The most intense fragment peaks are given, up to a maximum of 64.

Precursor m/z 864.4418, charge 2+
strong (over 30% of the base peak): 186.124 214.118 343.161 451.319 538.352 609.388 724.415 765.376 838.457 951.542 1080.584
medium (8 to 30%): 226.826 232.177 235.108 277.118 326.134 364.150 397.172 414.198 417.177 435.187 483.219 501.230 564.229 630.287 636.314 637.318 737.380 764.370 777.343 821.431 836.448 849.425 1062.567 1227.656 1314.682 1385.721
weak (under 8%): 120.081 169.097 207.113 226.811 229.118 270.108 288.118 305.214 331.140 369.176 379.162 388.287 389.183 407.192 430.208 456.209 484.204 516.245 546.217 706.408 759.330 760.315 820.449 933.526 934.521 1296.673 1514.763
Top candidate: NVEASFELNDASK[+304.2071]
Certainty: 99%
Mods: a TMTpro tag on K13 | Formula: C68[13C]7H119N17[15N]2O27 | Calculated mass: 1726.8698 Da | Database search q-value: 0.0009 | Neutral mass: 1726.869 Da
Fragment assignments: 120.08 -> immonium F, 186.12 -> a2+, 207.11 -> SF-CO internal, 214.12 -> b2+, 229.12 -> VE internal, 235.11 -> SF internal, 270.11 -> EAS-H2O internal, 277.12 -> FE internal, 288.12 -> EAS internal, 305.21 -> tag ion, 326.13 -> b3-NH3+, 343.16 -> b3+, 364.15 -> SFE internal, 397.17 -> b4-NH3+, 414.20 -> b4+, 435.19 -> EASF internal, 451.32 -> y1+, 483.22 -> b5-H2O+, 484.20 -> b5-NH3+, 501.23 -> b5+, 538.35 -> y2+, 609.39 -> y3+, 630.29 -> b6-H2O+, 706.41 -> y4-H2O+, 724.42 -> y4+, 759.33 -> b7-H2O+, 760.32 -> b7-NH3+, 777.34 -> b7+, 820.45 -> y5-H2O+, 821.43 -> y5-NH3+, 838.46 -> y5+, 933.53 -> y6-H2O+, 934.52 -> y6-NH3+, 951.54 -> y6+, 1062.57 -> y7-H2O+, 1080.58 -> y7+, 1227.66 -> y8+, 1296.67 -> y9-H2O+, 1314.68 -> y9+, 1385.72 -> y10+, 1514.76 -> y11+

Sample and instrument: The protease used was trypsin. The mass spectrometer was Orbitrap Fusion Lumos.